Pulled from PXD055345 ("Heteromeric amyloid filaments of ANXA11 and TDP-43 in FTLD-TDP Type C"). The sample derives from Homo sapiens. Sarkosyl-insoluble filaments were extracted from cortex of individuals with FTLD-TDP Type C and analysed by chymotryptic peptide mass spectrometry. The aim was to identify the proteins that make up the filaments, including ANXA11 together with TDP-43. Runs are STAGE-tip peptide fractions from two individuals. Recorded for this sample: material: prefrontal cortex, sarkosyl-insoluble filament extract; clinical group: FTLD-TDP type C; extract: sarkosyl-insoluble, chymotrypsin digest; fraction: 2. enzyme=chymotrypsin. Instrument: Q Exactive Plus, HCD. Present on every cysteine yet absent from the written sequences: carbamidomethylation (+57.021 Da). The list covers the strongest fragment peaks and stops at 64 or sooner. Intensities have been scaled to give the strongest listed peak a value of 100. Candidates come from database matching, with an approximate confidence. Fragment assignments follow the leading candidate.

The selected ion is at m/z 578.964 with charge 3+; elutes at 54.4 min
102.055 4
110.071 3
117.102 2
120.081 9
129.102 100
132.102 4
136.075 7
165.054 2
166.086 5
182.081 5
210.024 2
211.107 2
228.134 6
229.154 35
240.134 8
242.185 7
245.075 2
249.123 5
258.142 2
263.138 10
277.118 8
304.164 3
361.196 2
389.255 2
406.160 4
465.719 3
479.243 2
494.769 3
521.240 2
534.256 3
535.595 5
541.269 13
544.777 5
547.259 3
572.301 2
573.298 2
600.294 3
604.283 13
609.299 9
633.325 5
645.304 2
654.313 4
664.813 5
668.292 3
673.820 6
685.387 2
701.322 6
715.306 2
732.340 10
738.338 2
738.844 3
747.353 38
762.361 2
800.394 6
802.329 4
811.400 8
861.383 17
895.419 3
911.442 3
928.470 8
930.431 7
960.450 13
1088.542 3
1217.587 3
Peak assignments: 102.055: imm. E, 120.081: imm. F, 242.185: b2, 361.196: y2, 389.255: b3, 406.160: int FEE, 534.256: int KFEE, 541.269: y13 3+, 544.777: y9 2+, 547.259: y4, 600.294: y10-H2O 2+, 604.283: y5, 609.299: y10 2+, 664.813: y11-H2O 2+, 673.820: y11 2+, 732.340: y6, 738.844: y12-NH3 2+, 747.353: y12 2+, 811.400: y13 2+, 861.383: y7, 960.450: y8, 1088.542: y9, 1217.587: y10
Possible identities:
1) IKFEEKVEQGGERW (confidence 99%)
Elemental formula: C78H119N21O24; Calculated monoisotopic mass: 1733.8737 Da; Share of listed intensity explained: 39%; Backbone bonds with an ion: 11 of 13; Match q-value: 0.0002; Protein: Electrogenic sodium bicarbonate cotransporter 1 (SLC4A4, Q9Y6R1); Position in protein: 132-145; Taxon: Homo sapiens; Order taken from the database: G11-E12, R13-W14